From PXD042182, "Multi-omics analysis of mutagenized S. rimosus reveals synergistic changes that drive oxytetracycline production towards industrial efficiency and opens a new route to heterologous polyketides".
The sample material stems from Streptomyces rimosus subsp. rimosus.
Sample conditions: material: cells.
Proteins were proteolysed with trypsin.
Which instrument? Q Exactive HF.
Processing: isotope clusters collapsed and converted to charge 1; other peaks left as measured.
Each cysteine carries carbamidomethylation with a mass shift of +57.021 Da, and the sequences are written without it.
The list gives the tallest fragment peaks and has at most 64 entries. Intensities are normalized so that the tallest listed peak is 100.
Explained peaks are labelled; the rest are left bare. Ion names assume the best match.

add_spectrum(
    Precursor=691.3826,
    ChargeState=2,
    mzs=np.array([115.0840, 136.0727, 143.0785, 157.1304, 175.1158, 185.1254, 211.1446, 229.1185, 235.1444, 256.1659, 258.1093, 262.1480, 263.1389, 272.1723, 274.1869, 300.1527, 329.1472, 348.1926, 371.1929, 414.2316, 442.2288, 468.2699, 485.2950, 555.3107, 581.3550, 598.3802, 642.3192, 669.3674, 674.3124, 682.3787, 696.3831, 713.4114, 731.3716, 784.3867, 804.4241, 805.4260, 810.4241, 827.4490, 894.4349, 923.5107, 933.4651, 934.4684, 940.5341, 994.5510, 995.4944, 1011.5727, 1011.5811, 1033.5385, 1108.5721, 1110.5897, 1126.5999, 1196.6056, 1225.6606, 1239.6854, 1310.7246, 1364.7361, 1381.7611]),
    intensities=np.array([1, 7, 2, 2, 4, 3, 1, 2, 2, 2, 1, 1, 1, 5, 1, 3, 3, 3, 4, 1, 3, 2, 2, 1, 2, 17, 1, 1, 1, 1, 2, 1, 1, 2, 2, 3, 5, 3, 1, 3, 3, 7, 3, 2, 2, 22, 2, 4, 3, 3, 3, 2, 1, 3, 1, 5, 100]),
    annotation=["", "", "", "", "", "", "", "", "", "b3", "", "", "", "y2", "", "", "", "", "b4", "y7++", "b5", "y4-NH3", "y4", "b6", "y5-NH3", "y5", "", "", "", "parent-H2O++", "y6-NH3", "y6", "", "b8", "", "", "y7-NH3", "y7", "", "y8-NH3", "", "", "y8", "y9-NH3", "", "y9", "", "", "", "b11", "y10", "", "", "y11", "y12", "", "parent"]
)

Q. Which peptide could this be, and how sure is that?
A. AALDALNDIGRPR
Assignment confidence: high
Also possible: none in contention

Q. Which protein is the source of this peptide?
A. Bifunctional protein PyrR (pyrR, A0ABY3ZAZ3), residues 119 to 131.

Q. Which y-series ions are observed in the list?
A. y2, y4, y5, y6, y7, y8, y9, y10, y11 and y12.

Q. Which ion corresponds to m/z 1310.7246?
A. The peak at m/z 1310.7246 belongs to y12, i.e. the last 12 residues (ALDALNDIGRPR), charge 1+.